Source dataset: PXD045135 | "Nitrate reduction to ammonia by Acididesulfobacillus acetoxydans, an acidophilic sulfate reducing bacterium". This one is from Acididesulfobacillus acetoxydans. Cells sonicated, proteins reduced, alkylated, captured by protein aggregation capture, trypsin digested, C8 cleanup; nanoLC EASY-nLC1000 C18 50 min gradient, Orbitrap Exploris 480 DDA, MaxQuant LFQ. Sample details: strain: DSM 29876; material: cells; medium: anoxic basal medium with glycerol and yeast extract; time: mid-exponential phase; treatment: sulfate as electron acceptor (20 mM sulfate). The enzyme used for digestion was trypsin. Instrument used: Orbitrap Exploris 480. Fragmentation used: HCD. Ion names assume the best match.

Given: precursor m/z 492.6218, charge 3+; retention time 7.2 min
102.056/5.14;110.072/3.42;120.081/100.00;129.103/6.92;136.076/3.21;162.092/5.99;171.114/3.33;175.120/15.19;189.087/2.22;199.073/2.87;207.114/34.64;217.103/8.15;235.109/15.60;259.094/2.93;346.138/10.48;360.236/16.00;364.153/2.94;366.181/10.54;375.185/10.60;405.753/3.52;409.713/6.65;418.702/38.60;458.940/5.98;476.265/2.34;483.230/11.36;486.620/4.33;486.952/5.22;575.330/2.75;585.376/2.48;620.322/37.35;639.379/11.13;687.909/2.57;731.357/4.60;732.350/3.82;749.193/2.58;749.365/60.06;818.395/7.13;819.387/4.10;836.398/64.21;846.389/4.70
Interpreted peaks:
  405.753 y6²⁺
  639.379 y10²⁺
  687.909 y11²⁺ +P
  458.940 y11³⁺
  129.103 y1-H2O
  171.114 a2
  486.620 prec-H2O³⁺
  486.952 prec-NH3³⁺
  102.056 immonium E
  110.072 immonium H
Candidates, best first:
  TPPRVDHEKIRK - fairly confident
Chemical formula: C64H110N22O18 | Theoretical neutral mass: 1474.8368 Da | Bond coverage: 3 of 11 | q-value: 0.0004 | Order not shown by the fragments: P3-D6, H7-K12